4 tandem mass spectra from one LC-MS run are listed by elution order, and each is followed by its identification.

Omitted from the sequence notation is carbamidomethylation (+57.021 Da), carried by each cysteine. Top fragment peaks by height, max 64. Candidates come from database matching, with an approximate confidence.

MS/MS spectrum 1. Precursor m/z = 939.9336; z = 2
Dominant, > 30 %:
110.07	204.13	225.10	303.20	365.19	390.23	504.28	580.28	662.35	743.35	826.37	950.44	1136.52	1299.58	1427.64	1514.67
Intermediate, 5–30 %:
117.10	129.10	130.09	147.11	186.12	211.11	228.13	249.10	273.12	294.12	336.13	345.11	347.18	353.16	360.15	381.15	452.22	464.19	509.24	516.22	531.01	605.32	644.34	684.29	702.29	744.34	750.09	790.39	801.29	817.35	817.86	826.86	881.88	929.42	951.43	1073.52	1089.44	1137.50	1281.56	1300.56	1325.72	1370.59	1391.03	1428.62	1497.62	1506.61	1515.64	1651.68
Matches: {"VQHSGAYWCQGTNSVGK": "99%"}
Fragment annotation:
110.07: immonium H
129.10: y1-H2O
130.09: y1-NH3
147.11: y1
186.12: y2-H2O
204.13: y2
211.11: b2-NH3
225.10: internal HS
228.13: b2
273.12: internal GTN
303.20: y3
347.18: b3-H2O
353.16: internal QHS
360.15: internal GTNS
365.19: b3
390.23: y4
452.22: b4
504.28: y5
509.24: b5
580.28: b6
605.32: y6
644.34: y7-H2O
662.35: y7
743.35: b7
817.35: y15-H2O 2+
817.86: y15-NH3 2+
826.37: y15 2+
881.88: y16-NH3 2+
929.42: b8
950.44: y9
1136.52: y10
1281.56: y11-H2O
1299.58: y11
1427.64: y13
1514.67: y14

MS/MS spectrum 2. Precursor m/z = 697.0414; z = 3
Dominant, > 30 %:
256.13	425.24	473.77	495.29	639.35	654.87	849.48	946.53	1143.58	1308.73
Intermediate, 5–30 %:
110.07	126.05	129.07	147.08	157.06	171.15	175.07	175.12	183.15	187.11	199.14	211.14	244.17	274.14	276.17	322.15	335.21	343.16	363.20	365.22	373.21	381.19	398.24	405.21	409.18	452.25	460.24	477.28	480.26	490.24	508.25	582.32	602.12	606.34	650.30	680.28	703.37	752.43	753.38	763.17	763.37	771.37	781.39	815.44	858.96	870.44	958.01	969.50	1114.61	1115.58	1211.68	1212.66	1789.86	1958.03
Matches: {"SSVVSPSHPPPAPPLGSPPGPK": "99%"}
Fragment annotation:
110.07: immonium H
147.08: a2
157.06: b2-H2O
171.15: internal VV-CO
175.07: b2
183.15: internal PL-CO
187.11: internal SV
199.14: internal VV
211.14: internal PL
244.17: y2
256.13: b3-H2O
274.14: b3
322.15: internal PSH
363.20: internal PPPA
365.22: internal PPLG
373.21: b4
398.24: y4
409.18: internal SPSH
425.24: y9 2+
452.25: internal PPLGS
460.24: b5
473.77: y10 2+
495.29: y5
582.32: y6
606.34: y13 2+
639.35: y7
654.87: y14 2+
752.43: y8
763.37: b8-H2O
781.39: b8
815.44: y17 2+
849.48: y9
858.96: y18 2+
946.53: y10
1115.58: a12
1143.58: b12
1211.68: y13
1308.73: y14

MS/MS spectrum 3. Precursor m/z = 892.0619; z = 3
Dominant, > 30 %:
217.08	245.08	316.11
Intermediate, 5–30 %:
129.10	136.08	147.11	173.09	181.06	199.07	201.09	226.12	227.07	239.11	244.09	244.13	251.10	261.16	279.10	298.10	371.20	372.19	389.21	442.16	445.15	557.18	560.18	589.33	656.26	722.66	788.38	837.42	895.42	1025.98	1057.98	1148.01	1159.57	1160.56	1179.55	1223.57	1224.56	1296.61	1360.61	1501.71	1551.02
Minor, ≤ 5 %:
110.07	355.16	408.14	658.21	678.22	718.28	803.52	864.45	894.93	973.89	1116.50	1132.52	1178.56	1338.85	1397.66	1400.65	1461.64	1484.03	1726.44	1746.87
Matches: {"DEAEDYYDVITHPM[+15.9949]DFQTVQNK": "99%"}
Fragment annotation:
110.07: immonium H
129.10: y1-H2O
136.08: immonium Y
147.11: y1
173.09: internal EA-CO
201.09: internal EA
217.08: a2
227.07: b2-H2O
239.11: internal TH
244.13: y2-NH3
245.08: b2
251.10: internal DY-CO
261.16: y2
279.10: internal DY
298.10: b3-H2O
316.11: b3
371.20: y3-H2O
372.19: y3-NH3
389.21: y3
408.14: internal EDY
442.16: internal DYY
445.15: b4
557.18: internal DYYD
560.18: b5
589.33: y5
837.42: y14 2+
864.45: y7
894.93: y15 2+
895.42: y15 2+ 13C
1057.98: y17 2+
1159.57: y10-CH4SO
1223.57: y10
1360.61: y11

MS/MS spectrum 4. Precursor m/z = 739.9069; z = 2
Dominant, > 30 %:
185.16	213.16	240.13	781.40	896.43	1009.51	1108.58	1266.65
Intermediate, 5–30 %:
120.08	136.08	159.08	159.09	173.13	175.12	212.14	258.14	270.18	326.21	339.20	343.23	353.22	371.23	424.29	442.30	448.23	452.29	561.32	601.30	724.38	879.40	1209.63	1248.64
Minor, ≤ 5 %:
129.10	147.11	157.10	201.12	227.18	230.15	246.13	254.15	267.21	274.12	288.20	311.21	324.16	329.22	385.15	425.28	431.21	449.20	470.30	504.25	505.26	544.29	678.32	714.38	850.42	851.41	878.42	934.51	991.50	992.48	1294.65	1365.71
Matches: {"LVGTVLN[+0.9840]GYLCLR": "99%"}
Fragment annotation:
129.10: internal VG-CO
136.08: immonium Y
157.10: internal VG
159.08: internal GT
173.13: internal TV-CO
175.12: y1
185.16: a2
201.12: internal TV
213.16: b2
240.13: internal VGT-H2O
246.13: internal LC-CO
258.14: internal VGT
270.18: b3
274.12: internal LC
288.20: y2
343.23: a4
353.22: b4-H2O
371.23: b4
431.21: y3-NH3
442.30: a5
448.23: y3
449.20: internal LN[+0.9840]GY
452.29: b5-H2O
470.30: b5
505.26: y8 2+
544.29: y4-NH3
561.32: y4
724.38: y5
781.40: y6
879.40: y7-NH3
896.43: y7
992.48: y8-NH3
1009.51: y8
1108.58: y9
1209.63: y10
1248.64: y11-H2O
1266.65: y11
1365.71: y12

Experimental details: This one is from Homo sapiens. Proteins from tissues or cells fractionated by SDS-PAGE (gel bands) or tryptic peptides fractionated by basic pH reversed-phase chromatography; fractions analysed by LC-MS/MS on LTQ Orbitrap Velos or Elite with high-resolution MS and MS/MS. Experimental condition: clinical group: histologically normal; time: adult; material: B cells; extract: basic reversed-phase peptide fractionation; method: basic reversed-phase fractionation, LTQ Orbitrap Elite; fraction: 06. Enzyme used for proteolysis: trypsin. Fragmentation method: HCD.